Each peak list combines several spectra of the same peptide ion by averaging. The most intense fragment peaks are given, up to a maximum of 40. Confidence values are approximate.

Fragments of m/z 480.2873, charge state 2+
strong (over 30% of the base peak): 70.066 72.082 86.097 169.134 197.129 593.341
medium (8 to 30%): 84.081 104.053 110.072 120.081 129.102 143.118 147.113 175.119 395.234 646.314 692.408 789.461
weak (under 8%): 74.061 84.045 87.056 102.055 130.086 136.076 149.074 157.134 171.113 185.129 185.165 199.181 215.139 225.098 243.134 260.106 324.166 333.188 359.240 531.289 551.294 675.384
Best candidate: GIPVIFASR (prob. 0.99)
Modified residues: none | Molecular formula: C45H74N12O11 | Calculated monoisotopic mass: 958.5600 Da | Matched intensity: 69%
Fragment matches: 70.066 is immonium P, 72.082 is immonium V, 86.097 is immonium L/I, 120.081 is immonium F, 143.118 is a2, 169.134 is int(PV-CO), 171.113 is b2, 175.119 is y1, 197.129 is int(PV), 333.188 is y3, 395.234 is y7 2+, 593.341 is y5, 675.384 is y6-NH3, 692.408 is y6, 789.461 is y7

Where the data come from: The specimen is from Escherichia coli. Fragmentation used: HCD.